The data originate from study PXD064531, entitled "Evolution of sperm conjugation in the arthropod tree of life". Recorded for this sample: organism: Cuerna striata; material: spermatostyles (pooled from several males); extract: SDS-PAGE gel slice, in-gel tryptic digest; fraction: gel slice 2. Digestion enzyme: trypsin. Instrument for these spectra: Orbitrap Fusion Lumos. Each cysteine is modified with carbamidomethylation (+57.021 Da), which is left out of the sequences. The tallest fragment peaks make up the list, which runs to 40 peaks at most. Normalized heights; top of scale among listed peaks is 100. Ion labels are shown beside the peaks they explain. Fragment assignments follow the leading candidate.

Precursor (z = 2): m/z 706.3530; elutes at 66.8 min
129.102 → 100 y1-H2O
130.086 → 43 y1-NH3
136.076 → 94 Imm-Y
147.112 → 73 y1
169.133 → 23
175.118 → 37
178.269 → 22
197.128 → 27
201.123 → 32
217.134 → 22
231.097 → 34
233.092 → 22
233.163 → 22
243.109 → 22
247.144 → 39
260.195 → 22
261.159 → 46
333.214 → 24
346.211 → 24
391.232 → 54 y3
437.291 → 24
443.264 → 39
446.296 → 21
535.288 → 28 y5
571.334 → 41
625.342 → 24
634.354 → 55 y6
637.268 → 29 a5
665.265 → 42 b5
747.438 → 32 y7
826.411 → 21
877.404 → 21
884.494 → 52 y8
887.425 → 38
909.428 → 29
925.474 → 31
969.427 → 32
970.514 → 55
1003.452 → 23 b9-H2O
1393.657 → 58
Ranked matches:
#1 YNSYHIVGSPFK (prob. 95%)
Mods: none | Precursor mass error: -1.2 ppm | Bond coverage: 6 of 11